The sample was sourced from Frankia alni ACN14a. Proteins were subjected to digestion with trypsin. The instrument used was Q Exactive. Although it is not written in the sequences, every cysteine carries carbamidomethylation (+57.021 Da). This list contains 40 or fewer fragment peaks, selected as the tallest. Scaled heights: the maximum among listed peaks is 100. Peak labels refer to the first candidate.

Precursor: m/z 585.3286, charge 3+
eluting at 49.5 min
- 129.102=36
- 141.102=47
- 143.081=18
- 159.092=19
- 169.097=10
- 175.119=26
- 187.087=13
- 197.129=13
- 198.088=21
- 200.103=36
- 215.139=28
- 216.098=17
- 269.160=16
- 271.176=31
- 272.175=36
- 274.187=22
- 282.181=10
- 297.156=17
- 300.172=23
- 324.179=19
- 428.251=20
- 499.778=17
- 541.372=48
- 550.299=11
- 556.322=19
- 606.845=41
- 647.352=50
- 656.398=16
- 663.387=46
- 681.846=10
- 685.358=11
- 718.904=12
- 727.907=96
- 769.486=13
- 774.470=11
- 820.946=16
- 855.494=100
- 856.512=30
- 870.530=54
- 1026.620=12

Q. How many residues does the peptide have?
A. The peptide is 16 residues long.

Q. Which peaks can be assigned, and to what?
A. 175.119 = y1 +R; 272.175 = y2 +P; 499.778 = y10^2+; 556.322 = y11^2+ +L; 606.845 = y12^2+ +T; 663.387 = y13^2+ +L; 727.907 = y14^2+ +E; 820.946 = y15^2+ +W; 300.172 = b2 +LW; 718.904 = y14-18^2+; 198.088 = int. GAS-18; 216.098 = int. GAS; 159.092 = immonium W

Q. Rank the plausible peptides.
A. LWELTLAGASVQGRPR
Confidence: 0.99
Also possible: nothing close
Probable second peptide in the scan: AAGVTLDPALLK, charge 2, m/z 584.85; its peaks: 143.081 = b2; 200.103 = b3; 541.372 = y5; 656.398 = y6; 769.486 = y7; 870.530 = y8; 1026.620 = y10